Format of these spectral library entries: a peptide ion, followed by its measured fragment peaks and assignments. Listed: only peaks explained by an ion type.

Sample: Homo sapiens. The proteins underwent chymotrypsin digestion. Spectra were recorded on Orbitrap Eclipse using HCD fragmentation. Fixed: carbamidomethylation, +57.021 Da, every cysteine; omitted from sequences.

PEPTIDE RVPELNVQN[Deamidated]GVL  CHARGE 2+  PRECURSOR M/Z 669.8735
[132.101:19] "y1"
[228.181:14] "a2"
[231.170:15] "y2"
[256.176:31] "b2"
[272.124:20] "int(N[Deamidated]GV)"
[482.272:23] "b4"
[531.274:14] "y5"
[595.356:20] "b5"
[709.399:70] "b6"
[780.472:49] "a7"
[808.466:55] "b7"
[936.527:95] "b8"
[1051.555:17] "b9"
[1091.553:13] "b10-NH3"
[1108.574:100] "b10"
[1179.650:15] "a11"
[1207.643:17] "b11"
ID confidence: near certain, 99%

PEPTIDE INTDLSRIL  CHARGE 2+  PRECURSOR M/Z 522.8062
[132.102:8] "y1"
[200.140:7] "a2"
[211.107:12] "b2-NH3"
[228.134:30] "b2"
[457.259:20] "b8++"
[457.755:13] "y8-NH3++"
[488.320:25] "y4"
[601.404:52] "y5"
[716.431:43] "y6"
[800.423:9] "b7"
[817.477:100] "y7"
[913.511:18] "b8"
[914.497:26] "y8-NH3"
[931.520:58] "y8"
ID confidence: near certain, 99%

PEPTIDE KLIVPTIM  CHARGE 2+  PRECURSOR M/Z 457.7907
[150.058:100] "y1"
[263.142:27] "y2"
[294.181:17] "int(PTI-H2O)"
[312.192:16] "int(PTI)"
[337.260:10] "b3-H2O"
[355.270:17] "b3"
[426.343:17] "a4"
[454.339:80] "b4"
[461.243:16] "y4"
[624.443:14] "a6"
[634.428:63] "b6-H2O"
[652.439:61] "b6"
[737.527:7] "a7"
[747.512:7] "b7-H2O"
[765.520:19] "b7"
ID confidence: near certain, 98%